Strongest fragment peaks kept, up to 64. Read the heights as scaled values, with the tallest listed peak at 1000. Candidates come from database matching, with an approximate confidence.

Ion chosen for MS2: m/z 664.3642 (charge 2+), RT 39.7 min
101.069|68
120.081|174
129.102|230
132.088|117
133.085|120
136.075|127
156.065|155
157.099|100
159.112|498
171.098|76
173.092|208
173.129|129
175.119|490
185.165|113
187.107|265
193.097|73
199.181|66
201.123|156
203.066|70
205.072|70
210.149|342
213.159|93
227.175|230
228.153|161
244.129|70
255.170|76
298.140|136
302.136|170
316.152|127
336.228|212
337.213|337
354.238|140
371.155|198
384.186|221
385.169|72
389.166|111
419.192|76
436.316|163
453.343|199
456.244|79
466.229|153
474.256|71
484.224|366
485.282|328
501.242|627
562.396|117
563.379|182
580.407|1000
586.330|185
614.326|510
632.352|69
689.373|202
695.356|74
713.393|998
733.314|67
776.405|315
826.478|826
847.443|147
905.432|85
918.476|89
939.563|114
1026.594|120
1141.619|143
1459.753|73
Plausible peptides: {"SVDSLIVIPNDR": "99%"}
Mods: none
Formula: C57H98N16O20
Calculated mass: 1326.7143 Da
Error: -0.4 ppm
Share of listed intensity explained: 46%
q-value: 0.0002
Neutral mass: 1326.714 Da
Fragment matches: 159.112: a2, 173.129: SL-CO internal, 175.119: y1, 185.165: IV-CO internal, 187.107: b2, 199.181: LI-CO internal, 201.123: SL internal, 203.066: DS internal, 213.159: IV internal, 227.175: LI internal, 298.140: DSL-H2O internal, 302.136: b3, 316.152: DSL internal, 371.155: b4-H2O, 389.166: b4, 501.242: y4, 614.326: y5, 713.393: y6, 826.478: y7, 939.563: y8, 1026.594: y9, 1141.619: y10

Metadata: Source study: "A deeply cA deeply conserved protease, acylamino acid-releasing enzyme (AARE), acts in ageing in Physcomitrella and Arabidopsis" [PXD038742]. The study examines the role of acylamino acid-releasing enzymes (AARE), proteases acting on oxidized proteins, in plant ageing in the moss Physcomitrella and in Arabidopsis. Proteomics here covers immunoprecipitations of Citrine-tagged PpAARE isoforms from Physcomitrella protonema to identify the tagged protein and its interaction partners, including other AARE isoforms. Experimental condition: organism: Physcomitrella patens. The digestion used trypsin. Instrument used: Q Exactive.